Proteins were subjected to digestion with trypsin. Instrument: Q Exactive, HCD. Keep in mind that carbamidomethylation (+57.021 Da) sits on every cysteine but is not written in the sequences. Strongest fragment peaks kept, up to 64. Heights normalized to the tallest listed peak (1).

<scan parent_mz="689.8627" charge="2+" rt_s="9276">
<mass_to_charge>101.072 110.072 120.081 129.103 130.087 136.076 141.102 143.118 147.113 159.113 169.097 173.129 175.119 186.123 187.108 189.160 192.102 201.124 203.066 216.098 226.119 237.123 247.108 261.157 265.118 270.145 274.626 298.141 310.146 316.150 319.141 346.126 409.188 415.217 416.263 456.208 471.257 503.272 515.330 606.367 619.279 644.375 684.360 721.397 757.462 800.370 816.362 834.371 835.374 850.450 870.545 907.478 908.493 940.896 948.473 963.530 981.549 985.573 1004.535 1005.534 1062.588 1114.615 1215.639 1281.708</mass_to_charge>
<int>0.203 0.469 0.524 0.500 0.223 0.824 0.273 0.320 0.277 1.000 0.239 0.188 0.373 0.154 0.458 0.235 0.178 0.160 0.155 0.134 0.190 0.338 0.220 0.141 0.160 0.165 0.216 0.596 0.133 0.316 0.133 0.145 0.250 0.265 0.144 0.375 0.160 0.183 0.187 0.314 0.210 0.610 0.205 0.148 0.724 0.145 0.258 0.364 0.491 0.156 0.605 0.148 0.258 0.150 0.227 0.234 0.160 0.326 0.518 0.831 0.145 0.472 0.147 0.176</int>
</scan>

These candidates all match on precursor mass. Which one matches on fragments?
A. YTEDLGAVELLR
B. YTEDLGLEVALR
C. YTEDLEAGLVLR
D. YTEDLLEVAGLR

YTEDLLEVAGLR (D). Count of matched b and y ions: 7 for A, 7 for B, 7 for C and 9 for D.

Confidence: 0.99
Fragment ions:
136.076  Y immonium
757.462  y7
644.375  y6
870.545  y8
1114.615  y10
175.119  y1
237.123  a2
985.573  y9
247.108  b2-H2O
515.330  y5
265.118  b2
346.126  int(TED)
416.263  y4